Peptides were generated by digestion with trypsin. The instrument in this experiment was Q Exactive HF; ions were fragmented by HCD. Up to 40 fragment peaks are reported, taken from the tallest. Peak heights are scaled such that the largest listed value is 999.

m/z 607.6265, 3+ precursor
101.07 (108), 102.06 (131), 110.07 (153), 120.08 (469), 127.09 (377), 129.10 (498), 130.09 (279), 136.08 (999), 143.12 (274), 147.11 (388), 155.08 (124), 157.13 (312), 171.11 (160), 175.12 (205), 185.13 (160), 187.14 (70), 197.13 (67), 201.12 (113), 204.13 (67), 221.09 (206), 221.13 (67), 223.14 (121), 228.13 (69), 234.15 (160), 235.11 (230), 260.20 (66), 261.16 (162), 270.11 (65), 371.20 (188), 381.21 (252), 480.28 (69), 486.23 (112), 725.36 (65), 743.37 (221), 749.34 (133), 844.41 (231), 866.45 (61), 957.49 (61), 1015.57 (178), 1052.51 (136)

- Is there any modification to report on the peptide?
  None to report.

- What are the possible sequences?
  LADFNDSTLTGTVDHSK (very strong, 99%)

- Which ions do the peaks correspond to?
  y1-H2O	129.10
Imm-F	120.08
y1	147.11
a2	157.13
y1-NH3	130.09
y8	844.41
y4-NH3(2+)	235.11
y7	743.37
y3	371.20
b2	185.13
y2	234.15
Imm-H	110.07
y4	486.23
y7-H2O	725.36

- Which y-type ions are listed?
  y1, y2, y3, y4, y7 and y8.

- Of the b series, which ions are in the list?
  b2.

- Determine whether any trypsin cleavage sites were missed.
  The peptide contains none.